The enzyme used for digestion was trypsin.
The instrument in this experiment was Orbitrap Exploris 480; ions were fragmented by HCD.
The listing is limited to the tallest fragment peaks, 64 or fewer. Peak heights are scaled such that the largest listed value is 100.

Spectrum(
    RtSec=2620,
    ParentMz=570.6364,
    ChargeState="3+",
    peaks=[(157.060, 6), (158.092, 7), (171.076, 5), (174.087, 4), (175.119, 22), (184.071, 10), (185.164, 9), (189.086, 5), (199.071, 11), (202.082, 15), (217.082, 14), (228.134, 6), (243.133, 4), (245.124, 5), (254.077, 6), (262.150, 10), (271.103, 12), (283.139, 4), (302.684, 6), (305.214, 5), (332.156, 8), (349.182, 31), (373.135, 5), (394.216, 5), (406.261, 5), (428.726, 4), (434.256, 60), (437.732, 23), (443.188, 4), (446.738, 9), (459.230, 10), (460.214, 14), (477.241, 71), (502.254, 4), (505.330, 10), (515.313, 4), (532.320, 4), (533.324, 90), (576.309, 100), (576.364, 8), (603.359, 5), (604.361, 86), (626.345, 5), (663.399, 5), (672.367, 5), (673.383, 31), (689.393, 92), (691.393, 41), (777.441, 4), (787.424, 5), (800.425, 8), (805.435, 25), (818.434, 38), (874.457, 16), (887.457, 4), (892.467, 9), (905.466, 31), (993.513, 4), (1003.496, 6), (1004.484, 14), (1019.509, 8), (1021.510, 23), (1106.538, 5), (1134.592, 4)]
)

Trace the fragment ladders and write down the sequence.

Neutral mass 1708.887 Da (precursor m/z 570.6364, 3+).

For the y series, read from the C-terminus and start from water plus a proton (19.018):
y1 175.119: +156.101 = R
y2 262.150: +87.031 = S
y3 349.182: +87.032 = S
y4 477.241: +128.059 = Q
y5 576.309: +99.068 = V
y6 689.393: +113.084 = L/I
y7 818.434: +129.041 = E
y8 905.466: +87.032 = S
y9 1019.509: +114.043 = N
y10 1106.538: +87.029 = S
From the final y ion to the whole peptide (MH+): 603.36 = a mass that would fit L/I + W, after taking off the terminal +304.21

The b series is read from the N-terminus and starts from a proton (1.007):
b1 434.256: +433.249 = E with the terminal +304.21
b2 533.324: +99.068 = V
b3 604.361: +71.037 = A
b4 691.393: +87.032 = S
b5 805.435: +114.042 = N
b6 892.467: +87.032 = S
b7 1021.510: +129.043 = E
b8 1134.592: +113.082 = L/I

Matched to [TMTpro]-EVASNSELVQSSR, 1708.892 Da calc. Telling L from I takes more than these masses.

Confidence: 0.99
Peak assignments: 175.119 is y1 | 262.150 is y2 | 349.182 is y3 | 477.241 is y4 | 576.309 is y5 | 689.393 is y6 | 818.434 is y7 | 905.466 is y8 | 1019.509 is y9 | 1106.538 is y10 | 434.256 is b1 | 533.324 is b2 | 604.361 is b3 | 691.393 is b4 | 805.435 is b5 | 892.467 is b6 | 1021.510 is b7 | 1134.592 is b8 | 158.092 is y1-NH3 | 245.124 is y2-NH3 | 332.156 is y3-NH3 | 459.230 is y4-H2O | 460.214 is y4-NH3 | 672.367 is y6-NH3 | 800.425 is y7-H2O | 887.457 is y8-H2O | 515.313 is b2-H2O | 673.383 is b4-H2O | 787.424 is b5-H2O | 874.457 is b6-H2O | 1003.496 is b7-H2O | 1004.484 is b7-NH3 | 406.261 is a1 | 505.330 is a2 | 576.364 is a3 | 663.399 is a4 | 777.441 is a5 | 993.513 is a7 | 174.087 is internal-SN-CO | 184.071 is internal-SN-H2O | 189.086 is internal-SE-CO | 199.071 is internal-SE-H2O | 202.082 is internal-SN | 217.082 is internal-SE | 228.134 is internal-VQ | 243.133 is internal-EL | 305.214 is intact tag